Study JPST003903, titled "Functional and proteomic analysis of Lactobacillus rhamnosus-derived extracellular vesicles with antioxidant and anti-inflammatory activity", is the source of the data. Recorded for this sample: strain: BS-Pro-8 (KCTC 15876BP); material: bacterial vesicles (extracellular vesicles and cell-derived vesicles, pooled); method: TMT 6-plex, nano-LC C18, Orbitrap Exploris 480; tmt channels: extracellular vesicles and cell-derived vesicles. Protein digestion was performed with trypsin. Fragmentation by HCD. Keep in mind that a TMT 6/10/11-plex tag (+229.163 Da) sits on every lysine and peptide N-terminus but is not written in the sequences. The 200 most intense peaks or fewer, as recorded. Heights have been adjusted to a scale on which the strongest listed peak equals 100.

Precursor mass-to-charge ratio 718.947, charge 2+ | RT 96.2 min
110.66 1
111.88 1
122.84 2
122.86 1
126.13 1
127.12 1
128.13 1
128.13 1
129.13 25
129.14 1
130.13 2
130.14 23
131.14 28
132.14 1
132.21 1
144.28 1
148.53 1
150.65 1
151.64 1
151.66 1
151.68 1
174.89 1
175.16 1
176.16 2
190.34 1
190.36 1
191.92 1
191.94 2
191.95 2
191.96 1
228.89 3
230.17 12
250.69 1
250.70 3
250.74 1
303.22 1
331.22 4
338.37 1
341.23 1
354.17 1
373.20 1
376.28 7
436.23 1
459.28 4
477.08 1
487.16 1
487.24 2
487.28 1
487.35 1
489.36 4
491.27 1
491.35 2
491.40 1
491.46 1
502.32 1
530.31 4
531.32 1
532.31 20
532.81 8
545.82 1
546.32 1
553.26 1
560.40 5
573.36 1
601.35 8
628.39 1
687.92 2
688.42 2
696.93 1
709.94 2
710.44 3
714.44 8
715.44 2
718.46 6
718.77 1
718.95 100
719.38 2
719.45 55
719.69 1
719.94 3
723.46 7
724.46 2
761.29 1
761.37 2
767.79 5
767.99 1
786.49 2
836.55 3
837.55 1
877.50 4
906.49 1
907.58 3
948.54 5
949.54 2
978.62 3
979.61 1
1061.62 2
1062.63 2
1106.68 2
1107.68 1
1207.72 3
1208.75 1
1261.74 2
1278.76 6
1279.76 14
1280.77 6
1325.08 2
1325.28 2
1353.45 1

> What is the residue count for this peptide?
It contains 9 residues.

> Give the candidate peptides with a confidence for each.
TQAAIYALK (firm, 99%)

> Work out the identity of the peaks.
reporter: 126.13
reporter: 127.12
reporter: 128.13
reporter: 128.13
reporter: 129.13
reporter: 129.14
reporter: 130.13
reporter: 130.14
reporter: 131.14
reporter 13C: 132.14
cleaved tag: 230.17
a1: 303.22
b1: 331.22
y1: 376.28
b2: 459.28
y2: 489.36
b3: 530.31
b3 13C: 531.32
y3: 560.40
a4: 573.36
b4: 601.35
prec-H2O²⁺: 709.94
prec-H2O²⁺ 13C: 710.44
b5: 714.44
b5 13C: 715.44
prec²⁺: 718.95
prec²⁺ 13C: 719.45
y4: 723.46
y4 13C: 724.46
y5: 836.55
y5 13C: 837.55
b6: 877.50
y6: 907.58
b7: 948.54
b7 13C: 949.54
y7: 978.62
y7 13C: 979.61
b8: 1061.62
y8: 1106.68
y8 13C: 1107.68

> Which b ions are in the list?
b1, b2, b3, b4, b5, b6, b7 and b8.

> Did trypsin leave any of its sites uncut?
None present.

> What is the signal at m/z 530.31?
Ion b3 is the peak at m/z 530.31: the first 3 residues (TQA), charge 1+.

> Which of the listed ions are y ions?
y1, y2, y3, y4, y5, y6, y7 and y8.